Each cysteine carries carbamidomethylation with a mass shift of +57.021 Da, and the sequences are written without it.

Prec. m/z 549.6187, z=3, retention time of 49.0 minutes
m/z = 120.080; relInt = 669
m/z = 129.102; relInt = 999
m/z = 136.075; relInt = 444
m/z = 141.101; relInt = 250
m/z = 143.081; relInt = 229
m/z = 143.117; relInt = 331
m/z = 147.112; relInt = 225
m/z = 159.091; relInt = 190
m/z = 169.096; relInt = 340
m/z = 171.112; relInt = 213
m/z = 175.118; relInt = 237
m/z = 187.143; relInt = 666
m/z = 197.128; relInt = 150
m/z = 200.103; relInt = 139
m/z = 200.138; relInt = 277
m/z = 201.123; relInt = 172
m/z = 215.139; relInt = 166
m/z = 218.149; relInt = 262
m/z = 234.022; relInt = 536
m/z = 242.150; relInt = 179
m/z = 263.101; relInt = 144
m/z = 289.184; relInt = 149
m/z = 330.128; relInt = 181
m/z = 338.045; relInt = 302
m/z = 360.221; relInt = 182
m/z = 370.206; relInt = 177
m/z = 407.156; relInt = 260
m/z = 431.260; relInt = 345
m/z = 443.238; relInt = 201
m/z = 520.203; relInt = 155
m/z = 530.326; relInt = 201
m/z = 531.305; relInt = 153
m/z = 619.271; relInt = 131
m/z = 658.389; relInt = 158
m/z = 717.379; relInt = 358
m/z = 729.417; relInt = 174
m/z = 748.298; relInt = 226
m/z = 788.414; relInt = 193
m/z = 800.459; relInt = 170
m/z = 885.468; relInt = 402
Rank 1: VDDFAAEVAAQVAAAKA, probability 0.99
PTMs: none | Formula: C72H115N19O25 | Intensity explained: 31% | Bonds covered: 10 of 16 | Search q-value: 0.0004 | Observed mass: 1645.834 Da | Stretches of unproven order: V1-D3, F4-A6, E7-V8, K16-A17
Peak assignments:
- immonium F, 120.080
- y_2-H2O, 200.138
- y_2-NH3, 201.123
- y_2, 218.149
- int VAA, 242.150
- y_3, 289.184
- b_3, 330.128
- y_4, 360.221
- int VAAQ, 370.206
- y_5, 431.260
- y_6, 530.326
- b_6, 619.271
- y_7, 658.389
- y_8, 729.417
- y_9, 800.459

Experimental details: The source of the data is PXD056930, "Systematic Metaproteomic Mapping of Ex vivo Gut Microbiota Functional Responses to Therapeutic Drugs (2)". Sample conditions: organism: human gut metagenome; material: feces (ex vivo cultured gut microbiota). Proteins were cut into peptides with trypsin. The instrument in this experiment was Orbitrap Exploris 480; ions were fragmented by HCD.